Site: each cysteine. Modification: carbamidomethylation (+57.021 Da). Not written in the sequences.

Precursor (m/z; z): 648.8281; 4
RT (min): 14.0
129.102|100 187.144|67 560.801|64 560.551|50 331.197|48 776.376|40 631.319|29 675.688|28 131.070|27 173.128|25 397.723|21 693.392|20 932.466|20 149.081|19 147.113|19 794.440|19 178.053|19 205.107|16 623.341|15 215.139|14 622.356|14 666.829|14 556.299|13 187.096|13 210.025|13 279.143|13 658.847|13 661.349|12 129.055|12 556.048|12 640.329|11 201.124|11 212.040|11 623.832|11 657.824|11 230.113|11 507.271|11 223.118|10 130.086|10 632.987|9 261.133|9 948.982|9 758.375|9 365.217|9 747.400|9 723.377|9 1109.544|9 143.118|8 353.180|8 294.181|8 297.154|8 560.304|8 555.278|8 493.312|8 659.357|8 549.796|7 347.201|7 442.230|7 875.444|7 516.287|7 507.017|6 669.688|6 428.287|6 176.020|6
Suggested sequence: TVKVNW[+31.9898]KADGNSVTQGVDTTQPSK, probability 35%
Matched peaks: 129.102 y1-H2O, 130.086 y1-NH3, 147.113 y1, 173.128 a2, 201.124 b2, 331.197 y3, 428.287 b4, 442.230 y4-NH3, 560.304 y5, 657.824 b12-H2O++, 661.349 y6, 666.829 b12++, 776.376 y7, 875.444 y8, 932.466 y9

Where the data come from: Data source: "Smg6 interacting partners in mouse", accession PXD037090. The sample originates from Mus musculus. The sample: material: testis lysate; treatment: immunoprecipitation with anti-SMG6. Enzyme used for proteolysis: trypsin. The instrument was LTQ Orbitrap Elite, and the fragmentation method was HCD.